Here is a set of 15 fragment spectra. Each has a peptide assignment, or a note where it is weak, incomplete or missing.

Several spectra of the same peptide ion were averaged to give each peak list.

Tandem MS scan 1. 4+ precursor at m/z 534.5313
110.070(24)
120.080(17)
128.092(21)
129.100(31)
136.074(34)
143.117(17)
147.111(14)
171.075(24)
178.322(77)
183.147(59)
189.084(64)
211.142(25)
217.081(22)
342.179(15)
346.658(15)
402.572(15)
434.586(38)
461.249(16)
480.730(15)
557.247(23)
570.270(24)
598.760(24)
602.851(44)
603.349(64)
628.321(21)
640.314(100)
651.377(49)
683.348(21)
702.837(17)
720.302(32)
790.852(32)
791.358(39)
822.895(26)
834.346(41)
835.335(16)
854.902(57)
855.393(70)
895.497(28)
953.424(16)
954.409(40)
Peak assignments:
mz,ion
110.070,imm H
129.100,y1-H2O
136.074,imm Y
147.111,y1
342.179,y6++
434.586,y12+++
557.247,b6
602.851,y11++
603.349,y11++ iso1
651.377,y12++
683.348,y6
720.302,b7
834.346,b8
835.335,b8 iso1
895.497,y8
Best hit: YAHAGGYNPPIVVIHGN(deam)QVK
How sure: 0.85
Also possible: none of these [0.15]

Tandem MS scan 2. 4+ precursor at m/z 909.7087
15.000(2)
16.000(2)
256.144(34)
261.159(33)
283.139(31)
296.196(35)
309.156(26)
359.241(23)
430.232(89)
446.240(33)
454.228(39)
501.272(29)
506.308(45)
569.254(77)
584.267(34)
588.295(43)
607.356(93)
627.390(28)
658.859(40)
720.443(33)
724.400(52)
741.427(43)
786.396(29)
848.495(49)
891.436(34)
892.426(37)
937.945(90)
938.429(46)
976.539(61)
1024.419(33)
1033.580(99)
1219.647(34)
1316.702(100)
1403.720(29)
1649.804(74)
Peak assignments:
mz,ion
261.159,int FI
359.241,y3
506.308,y4
584.267,int PTQGAE
607.356,y5
658.859,y12++
720.443,y6
848.495,y7
976.539,y9
1033.580,y10
1219.647,y11
1316.702,y12
1403.720,y13
1649.804,b14
Best hit: YVDTQLPVREDFSVPTQGAESPWGGAQLTFIAR
How sure: 0.90
Also possible: none

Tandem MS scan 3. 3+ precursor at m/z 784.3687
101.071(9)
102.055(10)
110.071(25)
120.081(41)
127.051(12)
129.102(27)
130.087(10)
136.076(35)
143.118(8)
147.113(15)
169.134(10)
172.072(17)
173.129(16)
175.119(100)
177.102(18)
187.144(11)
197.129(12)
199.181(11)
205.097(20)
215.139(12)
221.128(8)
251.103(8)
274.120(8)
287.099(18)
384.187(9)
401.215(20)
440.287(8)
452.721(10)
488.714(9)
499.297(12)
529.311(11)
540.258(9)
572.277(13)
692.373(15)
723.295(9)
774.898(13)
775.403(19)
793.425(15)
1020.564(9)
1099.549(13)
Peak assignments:
mz,ion
102.055,imm E
136.076,imm Y
172.072,b2
175.119,y1
187.144,int LT-CO
197.129,int LT-H2O
215.139,int LT
251.103,int YS
287.099,b3
384.187,y3-NH3
401.215,y3
529.311,y4
692.373,y5
775.403,y6-H2O
793.425,y6
Best hit: GNDYSILNTVSENLTYKPER plus a potassium ion in place of a proton (+37.956 Da), site not determined
How sure: 0.90
Also possible: none

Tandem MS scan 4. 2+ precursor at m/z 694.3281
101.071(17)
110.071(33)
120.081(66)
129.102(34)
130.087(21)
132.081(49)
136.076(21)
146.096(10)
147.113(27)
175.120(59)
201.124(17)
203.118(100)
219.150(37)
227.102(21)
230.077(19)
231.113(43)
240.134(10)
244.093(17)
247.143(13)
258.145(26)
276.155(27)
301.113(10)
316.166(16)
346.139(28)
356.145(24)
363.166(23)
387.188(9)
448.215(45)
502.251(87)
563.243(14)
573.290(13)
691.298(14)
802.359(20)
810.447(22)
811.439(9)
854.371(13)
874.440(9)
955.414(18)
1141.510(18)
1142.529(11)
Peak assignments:
mz,ion
120.081,imm F
136.076,imm Y
175.120,y1
219.150,a2
244.093,int GAN(deam)
247.143,b2
316.166,b3-H2O
448.215,y4
563.243,y5
691.298,y7
854.371,y8
955.414,y9
1141.510,y11
1142.529,y11 iso1
Best hit: FVSVTYGAN(deam)SGER
How sure: 0.99
Also possible: none

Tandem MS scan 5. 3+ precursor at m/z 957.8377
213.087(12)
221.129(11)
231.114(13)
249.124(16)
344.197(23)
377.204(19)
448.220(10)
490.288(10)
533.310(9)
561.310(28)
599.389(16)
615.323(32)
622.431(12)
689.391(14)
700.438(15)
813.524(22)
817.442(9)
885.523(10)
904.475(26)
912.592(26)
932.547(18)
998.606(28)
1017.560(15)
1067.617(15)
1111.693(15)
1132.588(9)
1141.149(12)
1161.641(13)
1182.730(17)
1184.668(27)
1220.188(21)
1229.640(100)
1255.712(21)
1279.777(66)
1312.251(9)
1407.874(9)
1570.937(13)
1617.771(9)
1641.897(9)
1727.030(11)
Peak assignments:
mz,ion
377.204,y3
490.288,y4
615.323,y11++
689.391,y6
817.442,y7
904.475,y8
1017.560,y9
1132.588,y10
1229.640,y11
1617.771,y15
Best hit: YGLN(deam)IKPVILAADGSEPDLSQQALTEK
How sure: 0.90
Also possible: none

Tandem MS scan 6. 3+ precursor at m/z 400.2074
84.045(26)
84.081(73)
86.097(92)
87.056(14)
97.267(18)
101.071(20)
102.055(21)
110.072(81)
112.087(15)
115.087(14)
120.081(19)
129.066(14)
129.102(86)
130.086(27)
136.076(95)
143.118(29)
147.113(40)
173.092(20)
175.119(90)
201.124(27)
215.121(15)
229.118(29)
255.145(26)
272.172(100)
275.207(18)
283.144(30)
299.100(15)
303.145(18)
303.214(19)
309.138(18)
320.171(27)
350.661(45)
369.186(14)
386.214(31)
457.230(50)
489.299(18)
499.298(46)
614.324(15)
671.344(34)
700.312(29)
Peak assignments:
mz,ion
86.097,imm L/I
87.056,imm N
101.071,int AG-CO
110.072,imm H
112.087,imm R-NH3
129.066,int AG
136.076,imm Y
175.119,y1
229.118,b3++
255.145,y2-NH3
272.172,y2
303.145,b2-NH3
320.171,b2
350.661,b6++
369.186,y3-NH3
386.214,y3
457.230,b3
499.298,y4
614.324,y5
671.344,y6
700.312,b6
Best hit: YRHAGDLNPR
How sure: 0.99
Also possible: none

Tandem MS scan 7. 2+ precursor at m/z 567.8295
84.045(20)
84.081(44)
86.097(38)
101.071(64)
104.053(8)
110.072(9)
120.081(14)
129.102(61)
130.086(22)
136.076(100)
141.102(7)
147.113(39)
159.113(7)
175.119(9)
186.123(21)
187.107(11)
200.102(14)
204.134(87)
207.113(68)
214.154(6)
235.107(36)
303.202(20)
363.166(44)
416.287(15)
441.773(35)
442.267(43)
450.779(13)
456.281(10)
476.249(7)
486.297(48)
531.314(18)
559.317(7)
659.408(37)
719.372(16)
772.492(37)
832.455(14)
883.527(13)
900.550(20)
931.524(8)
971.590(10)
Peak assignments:
mz,ion
84.045,imm Q-NH3
84.081,imm K-NH3
86.097,imm L/I
101.071,imm Q
129.102,y1-H2O
130.086,y1-NH3
136.076,imm Y
147.113,y1
186.123,y2-H2O
187.107,y2-NH3
200.102,int AQ
204.134,y2
207.113,a2
235.107,b2
303.202,y3
363.166,b3
416.287,y4
441.773,y8-H2O++
442.267,y8-NH3++
450.779,y8++
456.281,int KDIV
476.249,b4
486.297,y9++
531.314,y5
559.317,parent-NH3++
659.408,y6
719.372,b6
772.492,y7
832.455,b7
883.527,y8-NH3
900.550,y8
931.524,b8
971.590,y9
Best hit: YAQIKDIVGK
How sure: 0.99
Also possible: none

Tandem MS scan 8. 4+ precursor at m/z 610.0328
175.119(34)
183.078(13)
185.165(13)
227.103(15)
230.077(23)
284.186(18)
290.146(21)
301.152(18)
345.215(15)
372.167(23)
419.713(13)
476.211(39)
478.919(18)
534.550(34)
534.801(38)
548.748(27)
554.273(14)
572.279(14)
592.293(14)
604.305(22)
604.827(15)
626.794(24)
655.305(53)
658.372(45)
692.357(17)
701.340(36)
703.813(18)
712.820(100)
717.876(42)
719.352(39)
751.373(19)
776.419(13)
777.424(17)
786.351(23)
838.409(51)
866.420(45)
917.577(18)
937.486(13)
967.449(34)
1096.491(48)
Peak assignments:
mz,ion
175.119,y1
230.077,int N(deam)GG
290.146,y2
372.167,b3
476.211,y4
548.748,y9++
554.273,b5-H2O
572.279,b5
604.305,y5
626.794,y11++
655.305,y12++
701.340,b6-H2O
703.813,y13-H2O++
712.820,y13++
719.352,b6
751.373,y6
786.351,y14++
838.409,y7
866.420,b7
967.449,y8
1096.491,y9
Best hit: YAHVTFFFN(deam)GGVEESFKGEDR
How sure: 0.99
Also possible: none

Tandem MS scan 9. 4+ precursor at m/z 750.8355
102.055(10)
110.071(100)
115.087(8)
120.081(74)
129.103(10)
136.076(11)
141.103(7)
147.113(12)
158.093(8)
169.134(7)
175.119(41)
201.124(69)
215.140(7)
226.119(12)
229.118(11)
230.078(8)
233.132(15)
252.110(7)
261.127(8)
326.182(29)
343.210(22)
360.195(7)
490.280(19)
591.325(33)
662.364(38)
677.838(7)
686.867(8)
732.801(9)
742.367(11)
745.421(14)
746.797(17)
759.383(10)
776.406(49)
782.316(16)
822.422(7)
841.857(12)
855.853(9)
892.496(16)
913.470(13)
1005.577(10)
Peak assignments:
mz,ion
102.055,imm E
110.071,imm H
120.081,imm F
136.076,imm Y
158.093,y1-NH3
175.119,y1
201.124,a2
229.118,b2
230.078,int ND
252.110,int HN
326.182,y3-NH3
343.210,y3
490.280,y4
591.325,y5
662.364,y6
759.383,y7-NH3
776.406,y7
913.470,y8
Best hit: DLNDFATVNATYEAFFTEHNATFPAR and a potassium ion in place of a proton (+37.956 Da), position not fixed by the fragments
How sure: 0.90
Also possible: none

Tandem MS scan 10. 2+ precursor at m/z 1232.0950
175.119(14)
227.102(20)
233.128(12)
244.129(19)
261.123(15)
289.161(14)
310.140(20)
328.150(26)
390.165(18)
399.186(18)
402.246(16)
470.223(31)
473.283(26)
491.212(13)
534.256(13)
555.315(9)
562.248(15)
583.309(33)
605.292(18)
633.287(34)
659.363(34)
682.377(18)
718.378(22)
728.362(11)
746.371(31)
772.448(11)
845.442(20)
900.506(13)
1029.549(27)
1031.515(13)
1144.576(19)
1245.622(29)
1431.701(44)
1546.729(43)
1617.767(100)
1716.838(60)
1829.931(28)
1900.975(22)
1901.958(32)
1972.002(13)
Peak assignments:
mz,ion
175.119,y1
233.128,a2
244.129,int TAA
261.123,b2
289.161,y2
310.140,int PET-H2O
328.150,int PET
390.165,b3
399.186,int PETA
402.246,y3
470.223,int PETAA
473.283,y4
491.212,b4
534.256,a5
562.248,b5
583.309,int PETAAL
605.292,a6
633.287,b6
659.363,y5
718.378,a7
728.362,b7-H2O
746.371,b7
772.448,y6
845.442,b8
Best hit: YPETAALVADWTDEQ(deam)IWALNR
How sure: 0.99
Also possible: none

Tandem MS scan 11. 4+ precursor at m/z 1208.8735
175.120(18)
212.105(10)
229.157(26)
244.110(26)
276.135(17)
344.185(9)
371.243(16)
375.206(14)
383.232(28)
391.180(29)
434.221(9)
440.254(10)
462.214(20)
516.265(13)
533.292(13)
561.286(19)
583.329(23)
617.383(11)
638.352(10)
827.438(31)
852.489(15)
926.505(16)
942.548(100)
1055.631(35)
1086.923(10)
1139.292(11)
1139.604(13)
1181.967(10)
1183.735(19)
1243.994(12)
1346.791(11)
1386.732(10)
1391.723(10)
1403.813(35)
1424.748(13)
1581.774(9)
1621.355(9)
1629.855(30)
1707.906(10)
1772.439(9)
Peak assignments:
mz,ion
175.120,y1
212.105,int PN
244.110,b2
276.135,int GFA
371.243,y3
375.206,int GFAV
391.180,b3
434.221,a4
462.214,b4
533.292,a5
561.286,b5
617.383,y5
942.548,y8
1055.631,y9
1086.923,y27+++
1183.735,y10
1346.791,y11
1391.723,y35+++
1403.813,y12
1424.748,y36+++
1621.355,y27-NH3++
1707.906,y29++
Best hit: WGFAVVEN(deam)SLWQGVPNYLRELNEQLEENLGYKLPVEFVPVR
How sure: 0.40
Also possible: WGFAVVENSLWQ(deam)GVPNYLRELNEQLEENLGYKLPVEFVPVR [0.15]; WGFAVVENSLWQGVPNYLRELN(deam)EQLEENLGYKLPVEFVPVR [0.15]; WGFAVVENSLWQGVPNYLRELNEQLEEN(deam)LGYKLPVEFVPVR [0.05]; none of these [0.25]
Localization is not certain.

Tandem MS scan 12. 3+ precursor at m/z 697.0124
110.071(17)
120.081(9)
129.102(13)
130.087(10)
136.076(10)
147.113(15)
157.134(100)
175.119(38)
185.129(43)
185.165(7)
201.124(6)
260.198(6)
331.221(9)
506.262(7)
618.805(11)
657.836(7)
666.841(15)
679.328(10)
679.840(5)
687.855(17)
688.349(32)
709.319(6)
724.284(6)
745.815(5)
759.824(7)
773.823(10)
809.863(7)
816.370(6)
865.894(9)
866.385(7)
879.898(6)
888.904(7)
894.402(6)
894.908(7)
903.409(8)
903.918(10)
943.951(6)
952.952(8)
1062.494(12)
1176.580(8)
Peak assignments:
mz,ion
110.071,imm H
120.081,imm F
129.102,y1-H2O
130.087,y1-NH3
147.113,y1
157.134,a2
185.129,b2
260.198,y2
679.328,y6-H2O
687.855,b15-H2O++
816.370,y7-H2O
865.894,b18++
866.385,y17-NH3++
894.402,y18-H2O++
894.908,y18-NH3++
903.409,y18++
903.918,y18++ iso1
943.951,y19-H2O++
952.952,y19++
Best hit: AIVGSGAFAHSSGIHQDGVLK + a potassium ion in place of a proton (+37.956 Da) (site open)
How sure: 0.90
Also possible: none

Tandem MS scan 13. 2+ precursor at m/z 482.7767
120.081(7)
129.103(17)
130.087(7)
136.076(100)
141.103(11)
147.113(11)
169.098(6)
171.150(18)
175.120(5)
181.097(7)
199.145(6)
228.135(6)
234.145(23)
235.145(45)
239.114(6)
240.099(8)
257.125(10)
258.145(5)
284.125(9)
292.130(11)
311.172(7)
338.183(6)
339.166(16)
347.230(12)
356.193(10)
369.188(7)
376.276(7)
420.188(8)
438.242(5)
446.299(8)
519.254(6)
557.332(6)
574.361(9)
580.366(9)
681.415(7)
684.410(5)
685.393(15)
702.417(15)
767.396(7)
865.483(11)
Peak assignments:
mz,ion
129.103,y1-H2O
130.087,y1-NH3
136.076,imm Y
147.113,y1
228.135,int QV
234.145,y2
235.145,a2
257.125,int QQ
292.130,int YQ
347.230,y3
356.193,int QQV
420.188,int YQQ
446.299,y4
519.254,b4
557.332,y5-NH3
574.361,y5
684.410,y6-H2O
685.393,y6-NH3
702.417,y6
865.483,y7
Best hit: VYQQVISK
How sure: 0.99
Also possible: none

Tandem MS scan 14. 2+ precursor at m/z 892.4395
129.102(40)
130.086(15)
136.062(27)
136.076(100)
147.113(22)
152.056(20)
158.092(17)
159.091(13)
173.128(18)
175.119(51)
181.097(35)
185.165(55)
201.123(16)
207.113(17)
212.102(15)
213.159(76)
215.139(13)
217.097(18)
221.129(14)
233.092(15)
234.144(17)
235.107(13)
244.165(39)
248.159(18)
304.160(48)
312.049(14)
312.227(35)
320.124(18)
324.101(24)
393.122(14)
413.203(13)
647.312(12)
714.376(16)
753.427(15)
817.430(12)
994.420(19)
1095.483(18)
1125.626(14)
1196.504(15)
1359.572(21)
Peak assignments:
mz,ion
129.102,y1-H2O
130.086,y1-NH3
136.076,imm Y
147.113,y1
244.165,y2
324.101,b2
393.122,b3-H2O
647.312,y7
753.427,y9-CH4SO
817.430,y9
1125.626,y13-CH4SO
Best hit: YC(cam)SLAATSLGLGAGM(ox)APK
How sure: 0.90
Also possible: none

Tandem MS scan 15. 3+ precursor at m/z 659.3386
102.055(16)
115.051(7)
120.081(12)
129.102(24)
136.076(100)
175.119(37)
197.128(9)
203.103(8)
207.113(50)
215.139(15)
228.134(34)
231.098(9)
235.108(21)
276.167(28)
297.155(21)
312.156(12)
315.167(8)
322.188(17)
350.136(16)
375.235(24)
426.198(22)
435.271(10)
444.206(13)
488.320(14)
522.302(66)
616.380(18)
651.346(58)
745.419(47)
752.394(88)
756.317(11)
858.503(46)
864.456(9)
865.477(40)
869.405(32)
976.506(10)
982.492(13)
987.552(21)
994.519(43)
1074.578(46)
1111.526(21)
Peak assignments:
mz,ion
102.055,imm E
120.081,imm F
136.076,imm Y
175.119,y1
197.128,int LT-H2O
203.103,int TE-CO
207.113,a2
215.139,int LT
231.098,int TE
235.108,b2
322.188,y2
350.136,b3
426.198,b7-H2O++
435.271,y3
522.302,y4
651.346,y5
752.394,y6
756.317,b6
865.477,y7
869.405,b7
976.506,y8-H2O
982.492,b8
994.519,y8
1111.526,b9
Best hit: YADYKDLIELTESLFR
How sure: 0.99
Also possible: none

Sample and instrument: Source organism: Escherichia coli. Spectra were acquired by HCD fragmentation.